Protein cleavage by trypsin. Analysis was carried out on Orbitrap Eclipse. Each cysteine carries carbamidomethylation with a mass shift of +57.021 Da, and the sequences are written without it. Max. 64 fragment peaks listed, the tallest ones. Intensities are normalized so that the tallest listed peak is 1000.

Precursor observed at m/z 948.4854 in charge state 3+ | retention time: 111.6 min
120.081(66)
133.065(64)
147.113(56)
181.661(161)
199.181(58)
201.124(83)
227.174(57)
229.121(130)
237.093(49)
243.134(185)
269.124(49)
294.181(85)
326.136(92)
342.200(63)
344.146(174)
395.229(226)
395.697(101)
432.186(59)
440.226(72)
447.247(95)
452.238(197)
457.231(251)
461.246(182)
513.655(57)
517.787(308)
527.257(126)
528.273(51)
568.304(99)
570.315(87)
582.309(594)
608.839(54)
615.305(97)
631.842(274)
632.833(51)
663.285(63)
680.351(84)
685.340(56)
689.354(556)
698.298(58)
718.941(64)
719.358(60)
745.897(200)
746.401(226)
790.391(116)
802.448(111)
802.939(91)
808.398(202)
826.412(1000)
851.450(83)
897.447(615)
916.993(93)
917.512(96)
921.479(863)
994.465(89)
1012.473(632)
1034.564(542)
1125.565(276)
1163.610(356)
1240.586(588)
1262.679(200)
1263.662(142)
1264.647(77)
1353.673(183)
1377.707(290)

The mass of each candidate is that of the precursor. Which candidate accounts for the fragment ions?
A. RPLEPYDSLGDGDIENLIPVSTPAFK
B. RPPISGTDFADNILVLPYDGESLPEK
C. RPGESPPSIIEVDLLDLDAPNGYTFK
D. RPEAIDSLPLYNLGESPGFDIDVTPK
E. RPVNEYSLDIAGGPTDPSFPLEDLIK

C
Ion types: b and y; matched: 2 for A, 1 for B, 24 for C, 1 for D and 1 for E.

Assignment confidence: 99%
Peak labels:
m/z 147.11: y1
m/z 294.18: y2
m/z 395.23: y3
m/z 826.41: y7
m/z 897.45: y8
m/z 1012.47: y9
m/z 1125.57: y10
m/z 1240.59: y11
m/z 1353.67: y12
m/z 440.23: b4
m/z 527.26: b5
m/z 808.40: b8
m/z 921.48: b9
m/z 461.25: b9^2
m/z 1034.56: b10
m/z 517.79: b10^2
m/z 1163.61: b11
m/z 582.31: b11^2
m/z 1262.68: b12
m/z 631.84: b12^2
m/z 1377.71: b13
m/z 689.35: b13^2
m/z 745.90: b14^2
m/z 802.45: b15^2
m/z 994.47: y9-H2O
m/z 790.39: b8-H2O
m/z 395.70: b8-H2O^2
m/z 452.24: b9-H2O^2
m/z 680.35: b13-H2O^2
m/z 851.45: b16-NH3^2
m/z 199.18: internal-II-CO
m/z 201.12: internal-SI
m/z 227.17: internal-II
m/z 229.12: internal-EV
m/z 243.13: internal-IE
m/z 269.12: internal-PNG
m/z 326.14: internal-EVD-H2O
m/z 344.15: internal-EVD
m/z 432.19: internal-PNGY
m/z 457.23: internal-IEVD
m/z 120.08: imm. F
m/z 746.40: b14^2+i